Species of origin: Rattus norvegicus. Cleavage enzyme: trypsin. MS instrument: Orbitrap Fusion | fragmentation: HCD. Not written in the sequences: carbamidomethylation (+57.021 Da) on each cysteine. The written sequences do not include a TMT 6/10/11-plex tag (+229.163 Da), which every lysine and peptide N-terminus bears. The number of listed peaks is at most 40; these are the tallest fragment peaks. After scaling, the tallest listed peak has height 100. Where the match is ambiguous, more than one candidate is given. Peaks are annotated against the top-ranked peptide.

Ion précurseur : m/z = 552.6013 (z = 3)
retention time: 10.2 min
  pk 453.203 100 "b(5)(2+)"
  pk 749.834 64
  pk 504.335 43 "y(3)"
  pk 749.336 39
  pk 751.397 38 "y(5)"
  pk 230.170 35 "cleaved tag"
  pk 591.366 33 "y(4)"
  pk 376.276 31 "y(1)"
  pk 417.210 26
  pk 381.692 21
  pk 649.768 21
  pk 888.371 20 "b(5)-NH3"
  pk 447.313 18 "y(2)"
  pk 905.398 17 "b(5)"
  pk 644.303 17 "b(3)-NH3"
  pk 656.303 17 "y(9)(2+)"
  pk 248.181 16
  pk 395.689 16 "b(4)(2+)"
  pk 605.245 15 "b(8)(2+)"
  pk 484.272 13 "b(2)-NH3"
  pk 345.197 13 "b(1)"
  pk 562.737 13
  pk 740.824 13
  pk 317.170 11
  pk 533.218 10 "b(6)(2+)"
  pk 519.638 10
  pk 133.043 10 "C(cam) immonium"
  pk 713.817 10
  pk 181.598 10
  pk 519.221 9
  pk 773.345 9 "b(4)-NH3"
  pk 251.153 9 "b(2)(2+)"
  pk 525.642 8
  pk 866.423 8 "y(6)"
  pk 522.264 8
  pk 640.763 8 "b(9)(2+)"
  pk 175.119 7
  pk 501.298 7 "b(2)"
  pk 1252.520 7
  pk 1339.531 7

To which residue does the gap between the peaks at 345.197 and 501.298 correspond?
Spacing 156.101 -> arginine (R), residue mass 156.101.

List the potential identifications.
DRCEDCSGAK
Conf.: very strong, 99%

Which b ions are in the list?
b1, b2, b4, b5, b6, b8 and b9.

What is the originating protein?
DnaJ (Hsp40) homolog, subfamily A, member 4 (Dnaja4, Q4QR73), residues 350 to 359.